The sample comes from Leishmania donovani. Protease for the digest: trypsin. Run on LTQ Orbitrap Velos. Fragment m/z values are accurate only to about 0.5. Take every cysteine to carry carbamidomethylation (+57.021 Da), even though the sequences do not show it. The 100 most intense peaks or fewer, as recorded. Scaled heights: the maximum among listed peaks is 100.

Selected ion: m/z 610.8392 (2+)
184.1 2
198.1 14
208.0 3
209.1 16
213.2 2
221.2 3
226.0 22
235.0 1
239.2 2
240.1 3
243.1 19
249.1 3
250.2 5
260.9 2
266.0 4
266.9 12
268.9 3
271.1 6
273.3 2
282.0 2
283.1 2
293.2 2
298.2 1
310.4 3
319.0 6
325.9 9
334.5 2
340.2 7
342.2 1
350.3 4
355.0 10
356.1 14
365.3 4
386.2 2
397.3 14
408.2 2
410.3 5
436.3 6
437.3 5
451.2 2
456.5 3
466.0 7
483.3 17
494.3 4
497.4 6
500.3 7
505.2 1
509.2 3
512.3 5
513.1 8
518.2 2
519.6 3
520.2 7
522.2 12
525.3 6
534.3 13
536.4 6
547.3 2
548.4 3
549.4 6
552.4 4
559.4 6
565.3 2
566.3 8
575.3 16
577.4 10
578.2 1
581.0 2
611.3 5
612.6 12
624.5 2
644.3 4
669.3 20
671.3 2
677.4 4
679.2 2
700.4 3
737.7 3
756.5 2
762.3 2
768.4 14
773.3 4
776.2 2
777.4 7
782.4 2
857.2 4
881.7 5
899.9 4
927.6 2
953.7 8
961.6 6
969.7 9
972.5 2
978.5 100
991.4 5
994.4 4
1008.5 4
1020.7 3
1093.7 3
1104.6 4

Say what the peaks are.
y9 978.5 | b2-17 226.0 | y6 669.3 | b2 243.1 | y7 768.4 | y3 397.3 | b5-18 534.3 | b3 340.2 | y9-17 961.6 | b4-17 436.3 | y4-17 494.3 | b5 552.4 | y2-17 293.2

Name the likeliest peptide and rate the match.
NKPLVASNSYK, 99%

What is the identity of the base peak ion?
It is y9 at m/z 978.5: the last 9 residues (PLVASNSYK), charge 1+.

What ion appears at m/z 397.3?
What appears at m/z 397.3 is y3, namely the last 3 residues (SYK), charge 1+.